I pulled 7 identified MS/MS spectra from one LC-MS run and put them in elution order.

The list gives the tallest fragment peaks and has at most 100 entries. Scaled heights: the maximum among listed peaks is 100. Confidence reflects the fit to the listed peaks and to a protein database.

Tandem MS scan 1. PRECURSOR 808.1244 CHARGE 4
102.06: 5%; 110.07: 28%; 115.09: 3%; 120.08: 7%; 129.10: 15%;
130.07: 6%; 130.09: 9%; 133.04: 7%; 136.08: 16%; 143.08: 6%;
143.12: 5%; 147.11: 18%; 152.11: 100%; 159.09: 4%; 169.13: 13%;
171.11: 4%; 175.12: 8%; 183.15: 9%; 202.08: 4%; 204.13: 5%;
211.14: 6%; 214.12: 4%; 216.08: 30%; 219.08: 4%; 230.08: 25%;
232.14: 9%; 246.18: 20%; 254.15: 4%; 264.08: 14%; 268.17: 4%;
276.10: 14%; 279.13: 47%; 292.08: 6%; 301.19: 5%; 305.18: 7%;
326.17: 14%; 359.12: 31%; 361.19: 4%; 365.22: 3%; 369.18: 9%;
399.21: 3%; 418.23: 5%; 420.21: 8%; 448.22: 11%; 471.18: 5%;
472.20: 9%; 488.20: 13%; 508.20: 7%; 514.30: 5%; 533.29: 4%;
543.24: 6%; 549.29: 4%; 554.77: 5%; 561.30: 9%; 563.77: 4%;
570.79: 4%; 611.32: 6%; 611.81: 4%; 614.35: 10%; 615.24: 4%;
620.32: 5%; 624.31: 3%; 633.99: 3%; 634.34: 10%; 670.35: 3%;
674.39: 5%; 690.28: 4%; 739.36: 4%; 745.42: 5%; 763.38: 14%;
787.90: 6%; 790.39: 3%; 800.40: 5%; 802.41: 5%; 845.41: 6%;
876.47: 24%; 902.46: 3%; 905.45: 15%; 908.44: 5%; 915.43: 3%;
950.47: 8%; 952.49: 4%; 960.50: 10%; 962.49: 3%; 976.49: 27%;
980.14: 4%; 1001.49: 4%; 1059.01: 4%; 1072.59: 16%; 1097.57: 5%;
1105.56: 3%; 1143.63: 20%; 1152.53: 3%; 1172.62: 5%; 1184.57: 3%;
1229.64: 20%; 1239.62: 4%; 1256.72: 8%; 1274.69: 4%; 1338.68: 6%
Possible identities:
* C(+57.02)MK(+68.03)MAMHGVDTPIDYLNSHGTSTPVGDVK (prob. 0.99)
Elemental formula: C137H217N37O45S4
Calculated mass: 3228.4712 Da
From protein: 3-oxoacyl-[acyl-carrier-protein] synthase 1 (fabB, P0A953)
Location: 280-308
Assignments: y1 = 147.11 | y2 = 246.18 | y4 = 418.23 | y6 = 614.35 | y10 = 960.50 | y11 = 1097.57 | y11^2 = 549.29 | y15^2 = 787.90 | y16^2 = 845.41 | y18^2 = 950.47 | y18^3 = 633.99 | y27^3 = 980.14 | b2 = 292.08 | b3 = 488.20 | b5 = 690.28 | b8^2 = 508.20 | b10^2 = 615.24 | y1-H2O = 129.10 | y1-NH3 = 130.09 | b3-NH3 = 471.18 | a1 = 133.04 | a2 = 264.08 | internal PVG = 254.15 | internal PID = 326.17 | internal PVGD = 369.18 | internal K(+68.03)MA = 399.21 | imm. H = 110.07 | imm. Y = 136.08

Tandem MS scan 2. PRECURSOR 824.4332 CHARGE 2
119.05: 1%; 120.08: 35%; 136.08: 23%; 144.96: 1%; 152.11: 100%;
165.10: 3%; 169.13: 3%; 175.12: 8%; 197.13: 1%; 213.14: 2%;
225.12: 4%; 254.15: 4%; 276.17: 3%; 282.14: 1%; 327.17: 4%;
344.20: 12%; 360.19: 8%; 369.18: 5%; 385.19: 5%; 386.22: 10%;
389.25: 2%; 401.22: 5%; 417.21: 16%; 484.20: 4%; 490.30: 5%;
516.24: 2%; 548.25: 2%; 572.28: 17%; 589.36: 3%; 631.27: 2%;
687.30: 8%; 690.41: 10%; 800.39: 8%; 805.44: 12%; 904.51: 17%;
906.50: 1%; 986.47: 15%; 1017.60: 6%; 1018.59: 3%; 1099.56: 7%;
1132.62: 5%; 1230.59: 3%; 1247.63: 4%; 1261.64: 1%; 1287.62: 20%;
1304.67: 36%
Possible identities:
* FK(+68.03)GDDIVDTVTLTR (prob. 0.99)
Elemental formula: C73H118N18O25
Calculated mass: 1646.8516 Da
From protein: Elongation factor P-like protein (yeiP, P0A6P0)
Location: 56-69
Assignments: y1 = 175.12 | y2 = 276.17 | y3 = 389.25 | y4 = 490.30 | y5 = 589.36 | y6 = 690.41 | y7 = 805.44 | y8 = 904.51 | y9 = 1017.60 | y10 = 1132.62 | y11 = 1247.63 | y12 = 1304.67 | b2 = 344.20 | b3 = 401.22 | b4 = 516.24 | b5 = 631.27 | b2-NH3 = 327.17 | internal K(+68.03)GDD = 484.20 | imm. F = 120.08

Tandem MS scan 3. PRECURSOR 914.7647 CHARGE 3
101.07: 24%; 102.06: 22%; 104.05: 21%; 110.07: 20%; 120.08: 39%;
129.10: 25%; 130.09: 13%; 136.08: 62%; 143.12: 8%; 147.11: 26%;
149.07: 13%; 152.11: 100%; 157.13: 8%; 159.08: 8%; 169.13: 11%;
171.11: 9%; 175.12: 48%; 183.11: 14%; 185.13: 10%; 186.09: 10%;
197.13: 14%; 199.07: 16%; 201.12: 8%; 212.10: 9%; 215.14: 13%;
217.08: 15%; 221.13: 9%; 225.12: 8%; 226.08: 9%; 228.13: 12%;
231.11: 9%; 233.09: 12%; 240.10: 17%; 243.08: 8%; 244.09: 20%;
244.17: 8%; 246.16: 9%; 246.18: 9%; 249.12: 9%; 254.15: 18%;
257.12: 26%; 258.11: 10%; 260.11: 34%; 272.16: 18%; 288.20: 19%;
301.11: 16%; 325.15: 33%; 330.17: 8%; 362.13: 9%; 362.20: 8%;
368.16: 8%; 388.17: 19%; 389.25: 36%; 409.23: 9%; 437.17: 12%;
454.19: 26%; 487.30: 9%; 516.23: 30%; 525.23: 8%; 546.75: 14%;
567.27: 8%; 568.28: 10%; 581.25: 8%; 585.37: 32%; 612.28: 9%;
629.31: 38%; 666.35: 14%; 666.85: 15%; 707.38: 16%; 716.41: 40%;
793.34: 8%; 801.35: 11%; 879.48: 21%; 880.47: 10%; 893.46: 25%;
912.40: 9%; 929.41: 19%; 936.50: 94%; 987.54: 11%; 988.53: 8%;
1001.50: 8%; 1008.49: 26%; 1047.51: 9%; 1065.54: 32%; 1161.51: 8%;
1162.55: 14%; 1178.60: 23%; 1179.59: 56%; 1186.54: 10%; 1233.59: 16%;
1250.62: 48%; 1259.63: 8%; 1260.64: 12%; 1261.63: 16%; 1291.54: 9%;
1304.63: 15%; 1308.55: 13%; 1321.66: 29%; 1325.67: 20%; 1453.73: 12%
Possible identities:
* MQQQLGDQYSELAANEGYMK(+68.03)TLR (prob. 0.99)
Elemental formula: C117H184N32O40S2
Calculated mass: 2741.2789 Da
From protein: Periplasmic chaperone PpiD (ppiD, P0ADY1)
Location: 66-88
Assignments: y1 = 175.12 | y2 = 288.20 | y3 = 389.25 | y4 = 585.37 | y5 = 716.41 | y6 = 879.48 | y7 = 936.50 | y8 = 1065.54 | y9 = 1179.59 | y10 = 1250.62 | y11 = 1321.66 | b2 = 260.11 | b3 = 388.17 | b4 = 516.23 | b5 = 629.31 | b7 = 801.35 | b8 = 929.41 | b11 = 1308.55 | y9-NH3 = 1162.55 | y10-NH3 = 1233.59 | y11-NH3 = 1304.63 | b2-NH3 = 243.08 | b5-NH3 = 612.28 | b10-H2O = 1161.51 | internal LG-CO = 143.12 | internal LA-CO = 157.13 | internal LG = 171.11 | internal LA = 185.13 | internal AN = 186.09 | internal TL-H2O = 197.13 | internal SE-H2O = 199.07 | internal TL = 215.14 | internal SE = 217.08 | internal DQ = 244.09 | internal QQ = 257.12 | internal GDQ = 301.11 | internal SEL = 330.17 | imm. Q = 101.07 | imm. E = 102.06 | imm. M = 104.05 | imm. Y = 136.08

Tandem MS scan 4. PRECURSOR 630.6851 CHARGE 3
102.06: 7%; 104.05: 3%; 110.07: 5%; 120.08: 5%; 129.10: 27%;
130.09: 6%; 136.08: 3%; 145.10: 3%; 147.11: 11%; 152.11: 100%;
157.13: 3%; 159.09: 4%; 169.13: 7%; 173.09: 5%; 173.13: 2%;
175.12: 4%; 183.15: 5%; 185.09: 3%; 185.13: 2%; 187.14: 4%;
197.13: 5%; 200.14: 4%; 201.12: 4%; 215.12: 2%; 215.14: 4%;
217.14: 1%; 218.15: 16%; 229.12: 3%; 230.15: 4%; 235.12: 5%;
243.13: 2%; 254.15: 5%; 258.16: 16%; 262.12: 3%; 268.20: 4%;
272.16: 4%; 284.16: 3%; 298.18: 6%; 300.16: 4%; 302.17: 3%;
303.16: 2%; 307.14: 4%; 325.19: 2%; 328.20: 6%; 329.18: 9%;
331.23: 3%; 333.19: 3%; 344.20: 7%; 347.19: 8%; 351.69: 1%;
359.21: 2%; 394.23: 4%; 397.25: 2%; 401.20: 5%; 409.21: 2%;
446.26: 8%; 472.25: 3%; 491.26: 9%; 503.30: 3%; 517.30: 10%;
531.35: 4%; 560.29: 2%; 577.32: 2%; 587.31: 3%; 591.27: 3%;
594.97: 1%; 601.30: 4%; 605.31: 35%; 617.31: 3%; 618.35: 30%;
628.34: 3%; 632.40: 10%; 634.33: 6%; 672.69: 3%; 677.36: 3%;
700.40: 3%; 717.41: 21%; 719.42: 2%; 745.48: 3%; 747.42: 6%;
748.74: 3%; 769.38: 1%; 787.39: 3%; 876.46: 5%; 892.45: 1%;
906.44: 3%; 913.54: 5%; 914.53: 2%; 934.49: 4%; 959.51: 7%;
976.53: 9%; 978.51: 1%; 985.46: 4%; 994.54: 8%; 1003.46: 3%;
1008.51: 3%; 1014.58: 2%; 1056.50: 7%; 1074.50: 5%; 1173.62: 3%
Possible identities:
* KFNLMLETK(+68.03)VTAVEAK (prob. 0.99)
Elemental formula: C86H144N20O25S
Calculated mass: 1889.0332 Da
From protein: Dihydrolipoyl dehydrogenase (lpdA, P0A9P2)
Location: 229-244
Assignments: y1 = 147.11 | y2 = 218.15 | y3 = 347.19 | y4 = 446.26 | y5 = 517.30 | y6 = 618.35 | y7 = 717.41 | y7^2 = 359.21 | y8 = 913.54 | y9 = 1014.58 | b4 = 503.30 | b5 = 634.33 | b6 = 747.42 | b7 = 876.46 | b9 = 1173.62 | b9^2 = 587.31 | y1-H2O = 129.10 | y1-NH3 = 130.09 | y2-H2O = 200.14 | y2-NH3 = 201.12 | y3-H2O = 329.18 | y4-NH3^2 = 215.12 | y7-NH3 = 700.40 | b2-H2O = 258.16 | b5-NH3 = 617.31 | b8-H2O = 959.51 | b10-NH3^2 = 628.34 | internal VTA-H2O = 254.15 | internal VTA = 272.16 | internal AVE = 300.16 | internal TAVE = 401.20 | imm. E = 102.06 | imm. M = 104.05 | imm. F = 120.08

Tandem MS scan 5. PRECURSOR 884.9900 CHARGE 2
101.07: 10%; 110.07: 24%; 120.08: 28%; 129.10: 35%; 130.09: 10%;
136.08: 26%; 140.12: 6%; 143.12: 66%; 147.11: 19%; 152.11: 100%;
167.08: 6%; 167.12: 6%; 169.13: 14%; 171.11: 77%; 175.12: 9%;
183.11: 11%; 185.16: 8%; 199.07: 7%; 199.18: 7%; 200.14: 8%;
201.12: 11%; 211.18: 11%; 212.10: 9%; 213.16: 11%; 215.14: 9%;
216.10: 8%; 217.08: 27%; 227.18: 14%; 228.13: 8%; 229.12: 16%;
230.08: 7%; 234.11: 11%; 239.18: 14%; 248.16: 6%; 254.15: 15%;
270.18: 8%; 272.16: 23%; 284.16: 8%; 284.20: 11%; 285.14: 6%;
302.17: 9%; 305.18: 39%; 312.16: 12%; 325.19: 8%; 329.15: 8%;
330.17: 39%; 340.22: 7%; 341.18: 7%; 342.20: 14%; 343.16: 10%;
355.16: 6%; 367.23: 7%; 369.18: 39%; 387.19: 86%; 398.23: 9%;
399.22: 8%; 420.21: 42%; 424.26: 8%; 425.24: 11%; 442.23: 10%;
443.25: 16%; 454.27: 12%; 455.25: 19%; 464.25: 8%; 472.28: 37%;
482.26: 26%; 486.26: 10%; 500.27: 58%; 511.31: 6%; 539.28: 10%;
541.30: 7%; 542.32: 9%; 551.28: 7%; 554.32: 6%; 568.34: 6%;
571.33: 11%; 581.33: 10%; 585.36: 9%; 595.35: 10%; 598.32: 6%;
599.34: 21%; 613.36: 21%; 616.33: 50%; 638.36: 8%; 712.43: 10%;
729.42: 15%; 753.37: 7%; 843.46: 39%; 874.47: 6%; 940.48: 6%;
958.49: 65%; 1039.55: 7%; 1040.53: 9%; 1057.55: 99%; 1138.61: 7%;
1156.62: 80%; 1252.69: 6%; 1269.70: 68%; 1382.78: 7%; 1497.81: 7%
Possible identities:
* GITDILVVDNLK(+68.03)DGTK (prob. 0.99)
Elemental formula: C78H133N19O27
Calculated mass: 1767.9618 Da
From protein: ADP-L-glycero-D-manno-heptose-6-epimerase (hldD, P67911)
Location: 23-38
Assignments: y1 = 147.11 | y2 = 248.16 | y3 = 305.18 | y4 = 420.21 | y5 = 616.33 | y6 = 729.42 | y7 = 843.46 | y8 = 958.49 | y9 = 1057.55 | y10 = 1156.62 | y11 = 1269.70 | y12 = 1382.78 | y13 = 1497.81 | b2 = 171.11 | b3 = 272.16 | b4 = 387.19 | b5 = 500.27 | b6 = 613.36 | b7 = 712.43 | y1-H2O = 129.10 | y1-NH3 = 130.09 | y5-H2O = 598.32 | y8-H2O = 940.48 | y9-H2O = 1039.55 | y9-NH3 = 1040.53 | y10-H2O = 1138.61 | y11-NH3 = 1252.69 | b3-H2O = 254.15 | b4-H2O = 369.18 | b5-H2O = 482.26 | b6-H2O = 595.35 | a2 = 143.12 | a5 = 472.28 | a6 = 585.36 | internal LV-CO = 185.16 | internal TD-H2O = 199.07 | internal IL-CO = 199.18 | internal NL-CO = 200.14 | internal DI-CO = 201.12 | internal LV = 213.16 | internal IT = 215.14 | internal TD = 217.08 | internal IL = 227.18 | internal NL = 228.13 | internal DI = 229.12 | internal DN = 230.08 | internal K(+68.03)D-CO = 284.16 | internal K(+68.03)D = 312.16 | internal VDN = 329.15 | internal ITD = 330.17 | internal DIL = 342.20 | internal DNL = 343.16 | internal LK(+68.03)D = 425.24 | internal VDNL = 442.23 | internal ITDI = 443.25 | internal DNLK(+68.03) = 539.28

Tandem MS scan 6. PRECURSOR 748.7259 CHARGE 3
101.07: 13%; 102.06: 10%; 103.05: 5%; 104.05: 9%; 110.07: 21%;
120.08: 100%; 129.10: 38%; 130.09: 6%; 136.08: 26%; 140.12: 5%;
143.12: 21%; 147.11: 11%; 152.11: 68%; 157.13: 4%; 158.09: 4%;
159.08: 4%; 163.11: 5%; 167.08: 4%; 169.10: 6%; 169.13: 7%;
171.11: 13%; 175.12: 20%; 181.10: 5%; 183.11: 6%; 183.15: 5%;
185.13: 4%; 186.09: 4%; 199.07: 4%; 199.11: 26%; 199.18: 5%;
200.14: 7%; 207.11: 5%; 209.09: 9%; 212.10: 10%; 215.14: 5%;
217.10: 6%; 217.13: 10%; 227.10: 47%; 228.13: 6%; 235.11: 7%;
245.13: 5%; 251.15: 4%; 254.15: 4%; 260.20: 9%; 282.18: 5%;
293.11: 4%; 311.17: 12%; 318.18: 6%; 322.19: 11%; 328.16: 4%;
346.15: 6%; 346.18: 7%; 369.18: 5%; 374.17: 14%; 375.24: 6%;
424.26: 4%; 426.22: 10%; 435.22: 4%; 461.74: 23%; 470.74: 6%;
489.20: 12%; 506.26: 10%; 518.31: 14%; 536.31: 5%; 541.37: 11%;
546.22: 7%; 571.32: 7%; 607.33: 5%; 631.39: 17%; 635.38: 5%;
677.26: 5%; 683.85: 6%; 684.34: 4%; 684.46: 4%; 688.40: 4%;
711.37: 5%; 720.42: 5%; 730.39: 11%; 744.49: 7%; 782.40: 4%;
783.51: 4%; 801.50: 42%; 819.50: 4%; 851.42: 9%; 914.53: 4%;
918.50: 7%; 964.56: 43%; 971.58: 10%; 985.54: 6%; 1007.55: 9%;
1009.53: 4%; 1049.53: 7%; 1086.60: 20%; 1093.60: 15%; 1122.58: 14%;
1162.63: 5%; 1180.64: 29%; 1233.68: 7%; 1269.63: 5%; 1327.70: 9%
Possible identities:
* NK(+68.03)ITDAASAAALMTEM(+15.99)PAIIK (prob. 0.90)
Elemental formula: C97H166N24O32S2
Calculated mass: 2243.1541 Da
From protein: Protein YffB (yffB, P24178)
Location: 71-91
Assignments: y1 = 147.11 | y2 = 260.20 | y5 = 541.37 | y6 = 688.40 | y8 = 918.50 | y9 = 1049.53 | y10 = 1162.63 | y11 = 1233.68 | b2 = 311.17 | b3 = 424.26 | b6 = 711.37 | b7 = 782.40 | b8^2 = 435.22 | b9^2 = 470.74 | b10^2 = 506.26 | y1-H2O = 129.10 | y1-NH3 = 130.09 | y9-CH4SO = 985.54 | b4-H2O^2 = 254.15 | b8-H2O = 851.42 | b8-H2O^2 = 426.22 | b9-H2O^2 = 461.74 | precursor^2 = 1122.58 | imm. E = 102.06 | imm. M = 104.05

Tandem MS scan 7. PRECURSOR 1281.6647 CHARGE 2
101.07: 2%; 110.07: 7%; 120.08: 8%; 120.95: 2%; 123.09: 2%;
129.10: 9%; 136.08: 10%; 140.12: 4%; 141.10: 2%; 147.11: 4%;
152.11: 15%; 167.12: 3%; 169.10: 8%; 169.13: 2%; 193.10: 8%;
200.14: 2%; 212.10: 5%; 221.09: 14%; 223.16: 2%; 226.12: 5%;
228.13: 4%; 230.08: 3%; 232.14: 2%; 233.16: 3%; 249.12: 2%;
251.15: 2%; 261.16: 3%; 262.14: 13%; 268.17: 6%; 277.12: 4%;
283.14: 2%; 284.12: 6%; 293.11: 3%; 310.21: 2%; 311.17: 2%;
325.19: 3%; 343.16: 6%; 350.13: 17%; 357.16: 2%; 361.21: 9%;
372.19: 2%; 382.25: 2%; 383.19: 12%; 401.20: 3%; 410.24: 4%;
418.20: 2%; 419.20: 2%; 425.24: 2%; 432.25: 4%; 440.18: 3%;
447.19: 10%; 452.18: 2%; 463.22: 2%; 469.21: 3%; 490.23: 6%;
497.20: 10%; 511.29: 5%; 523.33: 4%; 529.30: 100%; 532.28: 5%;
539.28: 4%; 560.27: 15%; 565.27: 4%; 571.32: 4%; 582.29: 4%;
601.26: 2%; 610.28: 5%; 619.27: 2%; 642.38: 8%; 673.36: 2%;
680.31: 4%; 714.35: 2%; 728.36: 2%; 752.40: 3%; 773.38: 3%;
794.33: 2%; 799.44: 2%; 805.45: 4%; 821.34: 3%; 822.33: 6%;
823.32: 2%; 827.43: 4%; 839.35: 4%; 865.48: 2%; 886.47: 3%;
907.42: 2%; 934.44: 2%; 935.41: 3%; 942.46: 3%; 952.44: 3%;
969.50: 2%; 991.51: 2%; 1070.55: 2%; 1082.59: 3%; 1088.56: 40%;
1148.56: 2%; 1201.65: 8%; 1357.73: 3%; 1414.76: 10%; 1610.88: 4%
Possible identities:
* GYEFINDIK(+68.03)GGVIPGEYIPAVDK (prob. 0.99)
Elemental formula: C120H180N26O36
Calculated mass: 2561.3054 Da
From protein: Elongation factor G (fusA, P0A6N0)
Location: 533-555
Assignments: y1 = 147.11 | y2 = 262.14 | y3 = 361.21 | y4 = 432.25 | y5 = 529.30 | y6 = 642.38 | y7 = 805.45 | y9 = 991.51 | y10 = 1088.56 | y11 = 1201.65 | y13 = 1357.73 | y14 = 1414.76 | y15 = 1610.88 | b2 = 221.09 | b3 = 350.13 | b4 = 497.20 | b5 = 610.28 | b7 = 839.35 | b8 = 952.44 | b9 = 1148.56 | y1-H2O = 129.10 | y5-H2O = 511.29 | y10-H2O = 1070.55 | b7-H2O = 821.34 | b7-NH3 = 822.33 | b8-NH3 = 935.41 | a2 = 193.10 | a4 = 469.21 | a5 = 582.29 | internal PA-CO = 141.10 | internal PA = 169.10 | internal IN-CO = 200.14 | internal IN = 228.13 | internal ND = 230.08 | internal FI-CO = 233.16 | internal EF-CO = 249.12 | internal FI = 261.16 | internal IPG = 268.17 | internal EF = 277.12 | internal PGE = 284.12 | internal YE = 293.11 | internal IK(+68.03) = 310.21 | internal K(+68.03)GG = 311.17 | internal IND = 343.16 | internal PAVD = 383.19 | internal K(+68.03)GGV = 410.24 | internal DIK(+68.03) = 425.24 | internal YEF = 440.18 | internal PGEY = 447.19 | internal GEYI = 463.22 | internal FIND = 490.23 | internal NDIK(+68.03) = 539.28 | internal PGEYI = 560.27 | imm. F = 120.08 | imm. Y = 136.08

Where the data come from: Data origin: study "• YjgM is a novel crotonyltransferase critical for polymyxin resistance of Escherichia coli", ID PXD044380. Sample source (organism): Escherichia coli. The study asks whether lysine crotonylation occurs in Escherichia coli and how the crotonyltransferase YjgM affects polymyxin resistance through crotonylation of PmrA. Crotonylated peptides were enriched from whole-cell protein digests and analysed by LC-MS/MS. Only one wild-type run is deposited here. Whole-cell protein digested with trypsin; crotonyl-lysine peptides enriched with anti-crotonyl resin; nanoLC on a 15 cm C18 column with a 40 min gradient; NSI Q Exactive Plus MS/MS. Experimental condition: material: whole-cell protein; genotype: wild type; extract: crotonyl-lysine peptide enrichment. Digestion: trypsin. Fragmentation = HCD.